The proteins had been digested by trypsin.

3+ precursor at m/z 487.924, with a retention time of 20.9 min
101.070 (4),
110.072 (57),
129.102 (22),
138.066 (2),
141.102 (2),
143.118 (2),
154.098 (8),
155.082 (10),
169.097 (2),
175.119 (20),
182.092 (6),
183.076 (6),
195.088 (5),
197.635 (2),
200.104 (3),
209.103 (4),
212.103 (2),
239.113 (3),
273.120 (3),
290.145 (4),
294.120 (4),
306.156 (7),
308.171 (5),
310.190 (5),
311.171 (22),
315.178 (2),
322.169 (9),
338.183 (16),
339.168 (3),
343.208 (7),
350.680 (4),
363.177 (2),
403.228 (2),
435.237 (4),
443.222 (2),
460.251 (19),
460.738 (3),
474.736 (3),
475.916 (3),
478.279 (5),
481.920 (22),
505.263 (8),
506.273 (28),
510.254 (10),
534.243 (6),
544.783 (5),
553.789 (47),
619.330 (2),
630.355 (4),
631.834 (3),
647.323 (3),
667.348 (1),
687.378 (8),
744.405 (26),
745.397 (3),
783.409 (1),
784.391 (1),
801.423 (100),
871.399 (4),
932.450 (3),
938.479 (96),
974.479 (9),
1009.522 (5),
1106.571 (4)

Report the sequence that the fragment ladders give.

Converting the precursor at m/z 487.924 (3+) to neutral mass gives 1460.750 Da.

Beginning at water plus a proton (19.018), read the y ions from the C-terminus:
y1 175.119: +156.101 = R
y2 290.145: +115.026 = D
y3 403.228: +113.083 = L/I
y4 460.251: +57.023 = G
y6 630.355: +170.104 = a gap consistent with A + V, or G + L/I
y7 687.378: +57.023 = G
y8 744.405: +57.027 = G
y9 801.423: +57.018 = G
y10 938.479: +137.056 = H
y11 1009.522: +71.043 = A
y12 1106.571: +97.049 = P
Gap between the last y ion and the whole peptide (MH+): 355.19 = a gap of unknown composition

That gives <gap 355.19>PAHGGG<gap 170.104>GLDR; these steps do not settle the rest. L stands for leucine or isoleucine, which have the same mass.

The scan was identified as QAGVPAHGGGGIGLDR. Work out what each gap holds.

Gap 355.19 -> QAGV (355.186)
Gap 170.104 -> GI (170.106)
Whole peptide: calculated 1460.748 Da, measured 1460.750.

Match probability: 99%
Assignments: 101.070 a1; 110.072 immonium H; 141.102 internal PA-CO; 169.097 internal PA; 175.119 y1; 182.092 b2-H2O; 183.076 b2-NH3; 195.088 internal HG; 200.104 b2; 209.103 internal AH; 239.113 b3-H2O; 273.120 y2-NH3; 290.145 y2; 306.156 internal PAH; 322.169 b7-H2O++; 338.183 b4-H2O; 339.168 b4-NH3; 350.680 b8-H2O++; 363.177 internal PAHG; 403.228 y3; 435.237 b5-H2O; 443.222 y4-NH3; 460.251 y4; 460.738 y10-H2O++; 481.920 prec-H2O+++; 505.263 y11++; 506.273 b6-H2O; 544.783 y12-H2O++; 553.789 y12++; 630.355 y6; 631.834 y14++; 667.348 y15++; 687.378 y7; 744.405 y8; 783.409 y9-H2O; 784.391 y9-NH3; 801.423 y9; 938.479 y10; 1009.522 y11; 1106.571 y12